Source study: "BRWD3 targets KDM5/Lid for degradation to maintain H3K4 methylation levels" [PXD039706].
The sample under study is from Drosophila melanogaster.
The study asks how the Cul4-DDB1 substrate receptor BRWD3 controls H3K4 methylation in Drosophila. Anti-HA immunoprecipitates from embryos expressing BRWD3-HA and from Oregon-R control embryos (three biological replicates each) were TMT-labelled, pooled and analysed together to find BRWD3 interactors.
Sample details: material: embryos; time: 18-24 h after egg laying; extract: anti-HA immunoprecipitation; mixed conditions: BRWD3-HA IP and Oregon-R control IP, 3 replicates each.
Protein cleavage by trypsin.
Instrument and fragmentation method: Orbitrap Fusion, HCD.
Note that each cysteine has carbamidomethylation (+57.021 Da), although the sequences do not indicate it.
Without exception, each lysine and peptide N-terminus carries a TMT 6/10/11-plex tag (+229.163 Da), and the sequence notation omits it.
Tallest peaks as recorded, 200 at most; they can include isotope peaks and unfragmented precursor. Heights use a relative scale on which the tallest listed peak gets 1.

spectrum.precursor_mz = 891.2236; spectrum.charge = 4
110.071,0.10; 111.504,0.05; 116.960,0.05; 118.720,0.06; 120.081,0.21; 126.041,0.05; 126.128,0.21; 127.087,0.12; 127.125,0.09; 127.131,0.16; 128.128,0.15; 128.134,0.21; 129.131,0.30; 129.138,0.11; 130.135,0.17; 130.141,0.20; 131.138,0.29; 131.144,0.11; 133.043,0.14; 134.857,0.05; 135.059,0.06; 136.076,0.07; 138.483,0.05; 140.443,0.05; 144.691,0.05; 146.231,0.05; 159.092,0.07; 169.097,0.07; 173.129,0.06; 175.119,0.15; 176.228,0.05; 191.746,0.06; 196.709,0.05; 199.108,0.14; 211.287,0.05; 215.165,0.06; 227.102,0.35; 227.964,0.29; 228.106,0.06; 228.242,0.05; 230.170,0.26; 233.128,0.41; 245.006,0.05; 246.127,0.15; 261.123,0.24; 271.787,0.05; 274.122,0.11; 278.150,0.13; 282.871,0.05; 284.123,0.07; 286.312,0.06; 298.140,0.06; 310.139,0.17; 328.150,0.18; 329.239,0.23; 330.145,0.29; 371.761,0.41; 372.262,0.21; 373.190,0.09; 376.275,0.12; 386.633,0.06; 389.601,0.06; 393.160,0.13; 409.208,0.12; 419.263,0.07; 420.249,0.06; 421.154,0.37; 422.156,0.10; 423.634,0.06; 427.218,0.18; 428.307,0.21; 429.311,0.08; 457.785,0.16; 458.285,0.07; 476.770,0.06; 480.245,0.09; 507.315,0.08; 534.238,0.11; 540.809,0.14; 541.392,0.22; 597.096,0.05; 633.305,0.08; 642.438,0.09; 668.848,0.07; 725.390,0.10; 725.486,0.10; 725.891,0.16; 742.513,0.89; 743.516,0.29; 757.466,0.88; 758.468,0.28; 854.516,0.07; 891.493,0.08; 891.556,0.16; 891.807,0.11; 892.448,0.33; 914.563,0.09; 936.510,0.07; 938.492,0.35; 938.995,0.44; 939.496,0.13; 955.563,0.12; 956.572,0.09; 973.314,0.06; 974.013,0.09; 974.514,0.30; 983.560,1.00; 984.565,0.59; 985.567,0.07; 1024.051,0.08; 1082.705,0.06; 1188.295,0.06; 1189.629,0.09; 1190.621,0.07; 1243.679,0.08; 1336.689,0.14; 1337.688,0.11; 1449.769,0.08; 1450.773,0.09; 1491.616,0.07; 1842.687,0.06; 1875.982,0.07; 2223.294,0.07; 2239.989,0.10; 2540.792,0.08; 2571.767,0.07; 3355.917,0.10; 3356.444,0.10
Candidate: VVLTDPEPYCIVAPETVIFCDGDPIKR
Assignment confidence: 99%
Also possible: -
Modifications: only the fixed ones
Formula: C155[13C]8H259N35[15N]2O47S2
Calculated mass: 3560.8665 Da
Backbone bonds with an ion: 16 of 26
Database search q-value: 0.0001
Measured neutral mass: 3560.865 Da
Order not shown by the fragments: P8-Y9, C10-V12, P14-V17, C20-D21, G22-D23, P24-K26
Annotated peaks:
imm F	120.081
reporter ion	126.128
reporter ion	127.125
reporter ion	127.131
reporter ion	128.128
reporter ion	128.134
reporter ion	129.131
reporter ion	129.138
reporter ion	130.135
reporter ion	130.141
reporter ion	131.138
reporter ion	131.144
imm C(cam)	133.043
imm Y	136.076
AP internal	169.097
y1	175.119
PE-CO internal	199.108
PE internal	227.102
PE internal M+1	228.106
intact tag	230.170
PY-CO internal	233.128
CI-CO internal	246.127
PY internal	261.123
CI internal	274.122
APE internal	298.140
PET-H2O internal	310.139
PET internal	328.150
b1	329.239
y4^2+	371.761
y4^2+ M+1	372.262
CIV internal	373.190
PYC internal	421.154
PYC internal M+1	422.156
LTDP internal	427.218
b2	428.307
b2 M+1	429.311
y6^2+	457.785
y6^2+ M+1	458.285
PYCI internal	534.238
b3	541.392
PYCIV internal	633.305
b4	642.438
y9^2+	668.848
y10^2+	725.390
y4-NH3	725.486
y10^2+ M+1	725.891
y4	742.513
y4 M+1	743.516
b5	757.466
b5 M+1	758.468
b6	854.516
y6	914.563
y14^2+	938.492
y14^2+ M+1	938.995
y14^2+ M+2	939.496
a7	955.563
a7 M+1	956.572
y15^2+	974.013
b7	983.560
b7 M+1	984.565
b7 M+2	985.567
y8	1189.629
b9	1243.679
y9	1336.689
y9 M+1	1337.688
y10	1449.769
y10 M+1	1450.773
y14	1875.982